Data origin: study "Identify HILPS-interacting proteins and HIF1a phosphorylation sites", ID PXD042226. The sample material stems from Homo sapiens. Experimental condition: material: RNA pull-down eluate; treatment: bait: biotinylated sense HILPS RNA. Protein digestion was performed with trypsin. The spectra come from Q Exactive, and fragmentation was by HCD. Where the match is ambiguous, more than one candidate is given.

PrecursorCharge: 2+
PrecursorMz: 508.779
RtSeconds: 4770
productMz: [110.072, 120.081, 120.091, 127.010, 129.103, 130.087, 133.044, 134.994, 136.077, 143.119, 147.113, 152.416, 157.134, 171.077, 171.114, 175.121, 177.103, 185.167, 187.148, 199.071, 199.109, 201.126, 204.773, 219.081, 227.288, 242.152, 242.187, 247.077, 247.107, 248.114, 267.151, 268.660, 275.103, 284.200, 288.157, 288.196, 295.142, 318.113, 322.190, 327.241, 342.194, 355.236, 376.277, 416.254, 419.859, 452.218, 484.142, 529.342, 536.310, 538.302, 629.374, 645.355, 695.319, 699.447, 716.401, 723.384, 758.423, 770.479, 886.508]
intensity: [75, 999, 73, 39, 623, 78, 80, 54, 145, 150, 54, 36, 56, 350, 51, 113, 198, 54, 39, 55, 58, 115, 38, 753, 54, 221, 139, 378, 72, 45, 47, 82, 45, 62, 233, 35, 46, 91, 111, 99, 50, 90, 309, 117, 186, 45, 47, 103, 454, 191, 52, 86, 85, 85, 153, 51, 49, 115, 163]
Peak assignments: [(219.081, "a2"), (242.152, "int AGL"), (247.077, "b2"), (284.200, "int GLL"), (288.157, "y3"), (318.113, "b3"), (355.236, "int AGLL"), (416.254, "y4"), (529.342, "y5"), (699.447, "y7"), (770.479, "y8")]
Peptide: DMAGLLKPTA
Chance of being right: 99%
Mods: none; Chemical formula: C44H77N11O14S; Explained intensity: 27%; Bonds covered: 5 of 9; From protein: Pyruvate carboxylase, mitochondrial (PC, P11498); Location: 742-751; Species: Homo sapiens; Peptide ends: one end was not made by the enzyme